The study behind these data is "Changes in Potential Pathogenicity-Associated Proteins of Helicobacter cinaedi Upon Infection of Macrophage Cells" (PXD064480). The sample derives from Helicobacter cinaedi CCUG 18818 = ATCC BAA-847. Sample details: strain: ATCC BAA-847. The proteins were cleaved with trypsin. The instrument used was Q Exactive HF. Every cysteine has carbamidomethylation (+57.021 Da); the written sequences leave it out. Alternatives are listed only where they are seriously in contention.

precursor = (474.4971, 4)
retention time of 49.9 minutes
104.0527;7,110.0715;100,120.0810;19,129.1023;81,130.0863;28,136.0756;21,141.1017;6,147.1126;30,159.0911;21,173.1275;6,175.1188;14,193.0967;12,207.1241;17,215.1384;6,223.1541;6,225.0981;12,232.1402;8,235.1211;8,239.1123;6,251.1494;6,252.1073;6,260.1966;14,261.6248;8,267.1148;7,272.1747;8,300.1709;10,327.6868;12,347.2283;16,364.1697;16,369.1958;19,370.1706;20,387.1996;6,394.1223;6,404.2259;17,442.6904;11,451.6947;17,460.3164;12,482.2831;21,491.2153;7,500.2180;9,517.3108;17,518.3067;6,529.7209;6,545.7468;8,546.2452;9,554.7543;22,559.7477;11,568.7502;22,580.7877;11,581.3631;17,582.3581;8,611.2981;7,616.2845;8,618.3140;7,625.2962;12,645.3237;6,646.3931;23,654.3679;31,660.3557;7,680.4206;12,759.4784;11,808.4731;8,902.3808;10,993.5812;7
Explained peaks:
y_1+ 147.1126
y_2+ 260.1966
y_3+ 347.2283
y_4+ 460.3164
y_5+ 646.3931
y_6+ 759.4784
y_8+ 993.5812
b_2+ 225.0981
b_8+ 902.3808
b_8++ 451.6947
b_9++ 500.2180
b_10++ 568.7502
b_11++ 625.2962
y_1-H2O+ 129.1023
y_1-NH3+ 130.0863
b_8-H2O++ 442.6904
b_9-H2O++ 491.2153
b_10-H2O++ 559.7477
b_11-H2O++ 616.2845
internal-HI-CO 223.1541
internal-TH 239.1123
internal-HI 251.1494
internal-HN 252.1073
internal-IW-CO 272.1747
internal-IW 300.1709
internal-WLS 387.1996
Imm-H 110.0715
Imm-W 159.0911
Top hit: HSSTHTHNPHIWLSLK (99%)
Elemental formula: C85H127N27O23
Calculated mass: 1893.9598 Da
Intensity explained: 54%
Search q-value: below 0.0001
Source protein: ABC transporter, substrate-binding protein (HCBAA847_0973, A0AAI8MMF7)
Position in protein: 120-135
Species: Helicobacter cinaedi
Neutral mass: 1893.959 Da